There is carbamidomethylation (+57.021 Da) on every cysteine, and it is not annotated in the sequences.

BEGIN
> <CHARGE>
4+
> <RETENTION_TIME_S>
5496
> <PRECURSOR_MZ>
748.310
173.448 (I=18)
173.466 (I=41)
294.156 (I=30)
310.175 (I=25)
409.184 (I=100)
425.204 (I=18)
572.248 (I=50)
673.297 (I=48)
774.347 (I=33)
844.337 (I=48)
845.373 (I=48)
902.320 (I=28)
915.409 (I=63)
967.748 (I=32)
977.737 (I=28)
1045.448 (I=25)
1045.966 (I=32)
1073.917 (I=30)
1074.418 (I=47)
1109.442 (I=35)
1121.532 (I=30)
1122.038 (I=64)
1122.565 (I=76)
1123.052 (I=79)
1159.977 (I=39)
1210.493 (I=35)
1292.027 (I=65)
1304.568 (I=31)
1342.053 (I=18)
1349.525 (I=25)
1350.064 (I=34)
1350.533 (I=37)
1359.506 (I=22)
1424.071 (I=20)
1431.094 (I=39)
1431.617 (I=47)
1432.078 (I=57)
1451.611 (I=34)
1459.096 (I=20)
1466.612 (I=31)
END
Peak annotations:
ion	m/z
y_2 +YK	310.175
y_3 +D	425.204
z_2 +YK	294.156
z_3 +D	409.184
z_4 +Y	572.248
z_5 +T	673.297
z_6 +T	774.347
z_7 +A	845.373
z_10 +LWC	1304.568
z_17(2+)	1045.448
c_7	902.320
c_11	1359.506
c_14(2+) +DGR	844.337
c_17(2+) +LWC	1073.917
c_18(2+) +A	1109.442
c_19(2+) +T	1159.977
c_20(2+) +T	1210.493
c_21(2+) +Y	1292.027
c_22(2+) +D	1349.525
c_23(2+) +Y	1431.094
c_17(2+) iso1	1074.418
Peptide matches: {"EYDECTSDGREDGRLWCATTYDYK": 0.90}
Modifications: only the fixed ones; Formula: C125H180N34O48S2; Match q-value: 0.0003; Species: Mus musculus; Neutral mass: 2989.211 Da

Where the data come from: Species: Mus musculus. Sample conditions: run type: fraction series; strain: C57BL/6; material: hippocampus; extract: synaptosome fraction; treatment: DSSO cross-linking; fraction: SCX fraction 17. Cleaved with trypsin. The instrument in this experiment was LTQ Orbitrap Elite; ions were fragmented by ETD.